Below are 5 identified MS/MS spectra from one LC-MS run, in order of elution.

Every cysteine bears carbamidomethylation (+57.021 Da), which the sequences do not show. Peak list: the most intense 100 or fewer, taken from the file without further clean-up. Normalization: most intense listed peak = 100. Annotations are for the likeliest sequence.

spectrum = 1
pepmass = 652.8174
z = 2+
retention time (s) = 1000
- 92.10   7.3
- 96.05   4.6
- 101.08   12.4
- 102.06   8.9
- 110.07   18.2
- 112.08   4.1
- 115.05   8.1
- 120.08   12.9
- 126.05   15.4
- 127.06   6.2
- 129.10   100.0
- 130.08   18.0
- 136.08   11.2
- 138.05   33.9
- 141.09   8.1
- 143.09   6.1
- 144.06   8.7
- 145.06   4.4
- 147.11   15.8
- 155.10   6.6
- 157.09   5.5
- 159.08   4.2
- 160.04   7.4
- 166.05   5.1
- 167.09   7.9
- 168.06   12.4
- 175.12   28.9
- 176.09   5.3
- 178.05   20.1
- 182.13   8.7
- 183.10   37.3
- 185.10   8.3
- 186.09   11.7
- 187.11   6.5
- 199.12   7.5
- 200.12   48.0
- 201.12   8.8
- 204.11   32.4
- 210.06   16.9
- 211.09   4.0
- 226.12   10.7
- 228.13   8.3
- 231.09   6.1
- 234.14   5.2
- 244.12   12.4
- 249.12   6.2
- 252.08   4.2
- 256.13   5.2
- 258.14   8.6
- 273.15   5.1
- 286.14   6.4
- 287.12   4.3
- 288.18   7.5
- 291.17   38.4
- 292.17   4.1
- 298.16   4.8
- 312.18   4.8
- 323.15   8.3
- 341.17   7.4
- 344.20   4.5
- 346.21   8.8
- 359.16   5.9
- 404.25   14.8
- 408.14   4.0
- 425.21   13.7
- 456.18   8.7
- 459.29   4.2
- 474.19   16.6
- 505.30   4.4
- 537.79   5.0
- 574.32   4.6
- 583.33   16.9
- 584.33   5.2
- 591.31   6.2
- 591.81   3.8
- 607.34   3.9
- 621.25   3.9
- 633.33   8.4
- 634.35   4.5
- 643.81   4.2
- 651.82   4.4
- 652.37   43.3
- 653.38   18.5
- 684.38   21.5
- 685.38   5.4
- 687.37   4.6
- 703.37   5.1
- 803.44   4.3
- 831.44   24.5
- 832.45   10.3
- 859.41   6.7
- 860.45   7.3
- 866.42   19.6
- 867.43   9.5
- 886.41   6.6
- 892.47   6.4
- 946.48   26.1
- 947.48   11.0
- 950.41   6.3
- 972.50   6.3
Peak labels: [(175.12, "y1 +R"), (312.18, "y2 +H"), (583.33, "y5 +GTI"), (684.38, "y6 +T"), (831.44, "y7 +F"), (946.48, "y8 +D"), (537.79, "y9++ +K"), (359.16, "b3 +DDK"), (474.19, "b4 +D"), (621.25, "b5 +F"), (456.18, "b4-H2O"), (643.81, "prec-H2O++"), (110.07, "Imm-H"), (120.08, "Imm-F"), (584.33, "y5 isotope"), (685.38, "y6 isotope"), (832.45, "y7 isotope")]
Sequence: DDKDFTGTIHR
Assignment confidence: very high

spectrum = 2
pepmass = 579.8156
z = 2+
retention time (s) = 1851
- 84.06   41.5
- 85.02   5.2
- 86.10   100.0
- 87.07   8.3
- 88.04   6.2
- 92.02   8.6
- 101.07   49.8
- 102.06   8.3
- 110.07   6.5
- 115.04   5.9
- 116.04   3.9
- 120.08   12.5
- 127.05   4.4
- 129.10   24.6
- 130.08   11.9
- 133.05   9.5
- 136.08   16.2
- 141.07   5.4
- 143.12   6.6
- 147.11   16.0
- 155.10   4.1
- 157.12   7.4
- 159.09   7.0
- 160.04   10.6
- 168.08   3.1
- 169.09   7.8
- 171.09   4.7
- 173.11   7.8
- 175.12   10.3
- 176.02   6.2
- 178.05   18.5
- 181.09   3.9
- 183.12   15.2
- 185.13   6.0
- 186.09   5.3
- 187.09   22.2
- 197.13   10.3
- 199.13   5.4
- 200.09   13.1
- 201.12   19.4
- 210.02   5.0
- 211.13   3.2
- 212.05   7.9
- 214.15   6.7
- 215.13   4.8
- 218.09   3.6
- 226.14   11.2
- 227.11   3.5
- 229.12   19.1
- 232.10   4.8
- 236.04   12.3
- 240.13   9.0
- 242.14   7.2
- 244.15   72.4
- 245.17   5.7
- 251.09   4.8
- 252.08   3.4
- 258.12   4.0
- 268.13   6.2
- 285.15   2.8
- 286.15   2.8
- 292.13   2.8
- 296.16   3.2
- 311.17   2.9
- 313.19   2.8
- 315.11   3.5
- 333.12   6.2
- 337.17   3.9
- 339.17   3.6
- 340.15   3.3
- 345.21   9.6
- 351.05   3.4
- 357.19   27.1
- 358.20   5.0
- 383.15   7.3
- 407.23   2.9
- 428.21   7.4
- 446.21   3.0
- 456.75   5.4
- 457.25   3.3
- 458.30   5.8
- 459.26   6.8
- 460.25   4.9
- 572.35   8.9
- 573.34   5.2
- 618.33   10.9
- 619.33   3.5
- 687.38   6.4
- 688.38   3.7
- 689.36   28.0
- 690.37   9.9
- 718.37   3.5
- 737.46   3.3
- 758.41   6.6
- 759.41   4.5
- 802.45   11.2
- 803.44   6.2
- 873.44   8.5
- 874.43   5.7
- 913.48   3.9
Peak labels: [(458.30, "y4"), (618.33, "y5 +C"), (689.36, "y6 +A"), (802.45, "y7 +L"), (130.08, "y1-NH3"), (913.48, "y8-NH3"), (456.75, "y8-H2O++"), (339.17, "b3-H2O"), (340.15, "b3-NH3"), (86.10, "Imm-L/I"), (88.04, "Imm-D"), (457.25, "y8-H2O++ isotope"), (690.37, "y6 isotope")]
Sequence: LDQLACTLPK
Assignment confidence: very high

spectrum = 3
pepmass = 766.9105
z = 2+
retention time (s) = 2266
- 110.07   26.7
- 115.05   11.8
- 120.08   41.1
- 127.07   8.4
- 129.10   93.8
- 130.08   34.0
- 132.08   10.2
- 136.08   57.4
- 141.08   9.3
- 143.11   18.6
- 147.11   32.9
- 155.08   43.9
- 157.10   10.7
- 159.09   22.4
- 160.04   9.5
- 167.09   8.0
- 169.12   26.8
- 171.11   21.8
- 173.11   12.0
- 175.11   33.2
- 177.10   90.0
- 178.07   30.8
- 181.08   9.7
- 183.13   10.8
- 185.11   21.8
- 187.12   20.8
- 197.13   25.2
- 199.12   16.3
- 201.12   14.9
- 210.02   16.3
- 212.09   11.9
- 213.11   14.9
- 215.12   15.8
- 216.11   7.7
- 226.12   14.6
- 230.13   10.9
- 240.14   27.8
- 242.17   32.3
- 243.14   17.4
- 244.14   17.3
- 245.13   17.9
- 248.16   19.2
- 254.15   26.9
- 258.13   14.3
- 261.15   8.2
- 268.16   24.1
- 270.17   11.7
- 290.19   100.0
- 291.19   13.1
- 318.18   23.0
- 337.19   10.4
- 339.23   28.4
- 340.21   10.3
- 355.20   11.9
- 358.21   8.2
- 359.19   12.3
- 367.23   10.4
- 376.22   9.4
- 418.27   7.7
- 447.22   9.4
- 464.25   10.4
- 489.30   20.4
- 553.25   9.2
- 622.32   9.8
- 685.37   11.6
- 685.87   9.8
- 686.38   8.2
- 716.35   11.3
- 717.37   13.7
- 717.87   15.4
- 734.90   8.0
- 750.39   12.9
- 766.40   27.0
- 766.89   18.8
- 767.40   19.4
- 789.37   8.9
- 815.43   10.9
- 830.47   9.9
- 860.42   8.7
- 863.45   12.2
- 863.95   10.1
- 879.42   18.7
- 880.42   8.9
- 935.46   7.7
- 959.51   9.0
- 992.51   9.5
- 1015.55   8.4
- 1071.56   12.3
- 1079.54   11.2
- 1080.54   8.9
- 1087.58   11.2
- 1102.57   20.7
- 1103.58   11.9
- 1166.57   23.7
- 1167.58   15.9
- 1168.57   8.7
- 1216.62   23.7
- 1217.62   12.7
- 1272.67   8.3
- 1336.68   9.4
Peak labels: [(418.27, "y4"), (622.32, "y6 +GM(+15.99)"), (750.39, "y7 +Q"), (879.42, "y8 +E"), (992.51, "y9 +I"), (1079.54, "y10 +S"), (1166.57, "y11 +S"), (1336.68, "y13 +GI"), (717.37, "y14++ +P"), (254.15, "b3 +VPG"), (367.23, "b4 +I"), (686.38, "y7-CH4SO"), (815.43, "y8-CH4SO"), (1102.57, "y11-CH4SO"), (685.37, "y14-CH4SO++"), (734.90, "prec-CH4SO++"), (685.87, "y14-CH4SO++ isotope"), (717.87, "y14++ isotope"), (880.42, "y8 isotope"), (1080.54, "y10 isotope"), (1103.58, "y11-CH4SO isotope"), (1167.58, "y11 isotope"), (1168.57, "y11 2nd isotope")]
Sequence: VPGISSIEQGM(+15.99)TGLK
Assignment confidence: high

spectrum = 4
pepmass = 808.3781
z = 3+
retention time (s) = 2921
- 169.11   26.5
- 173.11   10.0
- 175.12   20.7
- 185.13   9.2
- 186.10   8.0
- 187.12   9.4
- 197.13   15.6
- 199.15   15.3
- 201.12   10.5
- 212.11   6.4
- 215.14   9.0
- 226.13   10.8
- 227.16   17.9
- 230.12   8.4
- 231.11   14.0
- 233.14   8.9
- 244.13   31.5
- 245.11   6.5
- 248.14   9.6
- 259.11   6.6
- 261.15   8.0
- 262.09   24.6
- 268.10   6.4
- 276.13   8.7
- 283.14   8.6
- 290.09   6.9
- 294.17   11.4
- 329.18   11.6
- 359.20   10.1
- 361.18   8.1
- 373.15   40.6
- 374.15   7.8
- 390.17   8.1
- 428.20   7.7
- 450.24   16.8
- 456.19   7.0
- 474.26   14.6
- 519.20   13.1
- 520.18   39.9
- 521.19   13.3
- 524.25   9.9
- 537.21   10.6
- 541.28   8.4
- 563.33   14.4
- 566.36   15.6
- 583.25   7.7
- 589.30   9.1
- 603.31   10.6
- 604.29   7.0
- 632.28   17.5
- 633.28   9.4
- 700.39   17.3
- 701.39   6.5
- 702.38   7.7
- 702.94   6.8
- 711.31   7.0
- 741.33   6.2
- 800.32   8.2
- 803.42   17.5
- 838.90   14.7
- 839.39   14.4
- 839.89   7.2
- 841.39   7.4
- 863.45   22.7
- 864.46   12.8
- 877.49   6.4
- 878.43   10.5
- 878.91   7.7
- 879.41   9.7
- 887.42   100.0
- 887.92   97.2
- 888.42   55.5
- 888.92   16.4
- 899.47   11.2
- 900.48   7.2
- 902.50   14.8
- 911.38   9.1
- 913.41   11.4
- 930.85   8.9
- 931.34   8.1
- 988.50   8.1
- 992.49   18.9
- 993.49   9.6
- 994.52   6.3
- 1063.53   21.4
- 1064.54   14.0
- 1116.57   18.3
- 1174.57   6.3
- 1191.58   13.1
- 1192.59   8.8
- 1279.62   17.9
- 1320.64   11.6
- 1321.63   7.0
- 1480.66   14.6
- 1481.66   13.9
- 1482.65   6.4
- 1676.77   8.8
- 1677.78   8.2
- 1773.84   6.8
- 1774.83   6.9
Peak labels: [(175.12, "y1 +R"), (450.24, "y3 +FQ"), (563.33, "y4 +L"), (700.39, "y5 +H"), (863.45, "y6 +Y"), (992.49, "y7 +E"), (1063.53, "y8 +A"), (1191.58, "y9 +Q"), (1320.64, "y10 +E"), (1480.66, "y11 +C"), (1676.77, "y13 +PV"), (838.90, "y13++"), (1773.84, "y14 +P"), (887.42, "y14++"), (276.13, "b2 +QF"), (390.17, "b3 +N"), (537.21, "b4 +M(+15.99)"), (1174.57, "y9-NH3"), (878.43, "y14-H2O++"), (878.91, "y14-NH3++"), (259.11, "b2-NH3"), (373.15, "b3-NH3"), (519.20, "b4-H2O"), (520.18, "b4-NH3"), (632.28, "b5-H2O"), (248.14, "a2"), (197.13, "int PV"), (583.25, "int PPVCE"), (711.31, "int PPVCEQ"), (374.15, "b3-NH3 isotope"), (633.28, "b5-H2O isotope"), (701.39, "y5 isotope"), (839.39, "y13++ isotope"), (839.89, "y13++ 2nd isotope"), (864.46, "y6 isotope"), (879.41, "y14-NH3++ isotope"), (887.92, "y14++ isotope"), (888.42, "y14++ 2nd isotope"), (888.92, "y14++ 3rd isotope"), (993.49, "y7 isotope"), (1064.54, "y8 isotope"), (1192.59, "y9 isotope"), (1481.66, "y11 isotope"), (1677.78, "y13 isotope"), (1774.83, "y14 isotope")]
Sequence: QFNM(+15.99)IPPVCEQAEYHLFQR
Assignment confidence: very high

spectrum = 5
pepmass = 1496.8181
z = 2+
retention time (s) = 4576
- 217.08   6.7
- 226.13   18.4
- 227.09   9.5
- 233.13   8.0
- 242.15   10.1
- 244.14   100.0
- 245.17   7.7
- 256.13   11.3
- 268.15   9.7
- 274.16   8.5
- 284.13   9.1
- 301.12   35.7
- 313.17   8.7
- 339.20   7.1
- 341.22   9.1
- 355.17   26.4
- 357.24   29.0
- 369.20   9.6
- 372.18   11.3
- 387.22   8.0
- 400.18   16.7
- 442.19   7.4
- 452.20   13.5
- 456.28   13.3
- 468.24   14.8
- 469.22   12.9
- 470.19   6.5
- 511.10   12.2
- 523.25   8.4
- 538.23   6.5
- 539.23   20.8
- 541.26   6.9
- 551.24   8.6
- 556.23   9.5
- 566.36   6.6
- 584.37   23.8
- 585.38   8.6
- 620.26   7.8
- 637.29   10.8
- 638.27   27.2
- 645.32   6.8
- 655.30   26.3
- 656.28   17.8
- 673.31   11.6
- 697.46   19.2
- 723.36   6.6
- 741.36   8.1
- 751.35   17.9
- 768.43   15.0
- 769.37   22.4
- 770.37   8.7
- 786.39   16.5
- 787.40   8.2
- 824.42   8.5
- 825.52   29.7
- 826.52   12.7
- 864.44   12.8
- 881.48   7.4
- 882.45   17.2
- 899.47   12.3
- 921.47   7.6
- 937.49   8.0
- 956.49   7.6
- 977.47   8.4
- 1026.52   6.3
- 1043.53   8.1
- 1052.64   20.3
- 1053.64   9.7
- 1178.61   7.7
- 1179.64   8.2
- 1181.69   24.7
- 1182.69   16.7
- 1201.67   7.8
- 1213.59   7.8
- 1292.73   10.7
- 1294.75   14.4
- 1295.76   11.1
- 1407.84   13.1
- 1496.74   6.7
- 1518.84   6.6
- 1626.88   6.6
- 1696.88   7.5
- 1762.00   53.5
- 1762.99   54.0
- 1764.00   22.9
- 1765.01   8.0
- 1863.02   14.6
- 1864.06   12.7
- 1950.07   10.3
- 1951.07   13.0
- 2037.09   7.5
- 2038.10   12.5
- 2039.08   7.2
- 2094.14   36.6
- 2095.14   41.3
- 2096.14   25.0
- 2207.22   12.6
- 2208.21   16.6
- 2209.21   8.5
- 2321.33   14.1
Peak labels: [(584.37, "y5"), (697.46, "y6 +I"), (825.52, "y8 +GA"), (1052.64, "y10 +NL"), (1181.69, "y11 +E"), (1294.75, "y12 +I"), (1407.84, "y13 +L"), (1762.00, "y16 +PEQ"), (1863.02, "y17 +T"), (1950.07, "y18 +S"), (2037.09, "y19 +S"), (2094.14, "y20 +G"), (2207.22, "y21 +L"), (400.18, "b4"), (673.31, "b7 +SSV"), (786.39, "b8 +L"), (899.47, "b9 +L"), (956.49, "b10 +G"), (1043.53, "b11 +S"), (1201.67, "y23-NH3++"), (470.19, "b5-NH3"), (556.23, "b6-H2O"), (655.30, "b7-H2O"), (656.28, "b7-NH3"), (769.37, "b8-NH3"), (881.48, "b9-H2O"), (882.45, "b9-NH3"), (1026.52, "b11-NH3"), (1213.59, "b13-H2O"), (372.18, "a4"), (242.15, "int LGA"), (341.22, "int IQV"), (387.22, "int SSVL"), (468.24, "int PEQL"), (585.38, "y5 isotope"), (770.37, "b8-NH3 isotope"), (826.52, "y8 isotope"), (1053.64, "y10 isotope"), (1182.69, "y11 isotope"), (1295.76, "y12 isotope"), (1762.99, "y16 isotope"), (1764.00, "y16 2nd isotope"), (1765.01, "y16 3rd isotope"), (1951.07, "y18 isotope"), (2038.10, "y19 isotope"), (2095.14, "y20 isotope"), (2096.14, "y20 2nd isotope"), (2208.21, "y21 isotope"), (2209.21, "y21 2nd isotope")]
Sequence: NEGVSSVLLGSSTPEQLIENLGAIQVLPK
Assignment confidence: very high

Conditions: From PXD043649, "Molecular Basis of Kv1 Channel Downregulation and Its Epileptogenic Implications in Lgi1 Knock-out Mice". organism=Mus musculus. Brain homogenate, CHAPS-solubilised, anti-Kv1.2 immunoprecipitation; proteins stacked in gel, reduced, alkylated, trypsin/LysC digested; nanoLC (Ultimate 3000) on Q Exactive. Sample conditions: extract: anti-Kv1.2 immunoprecipitate (CHAPS-solubilised). The digest was prepared with trypsin. The data come from Q Exactive.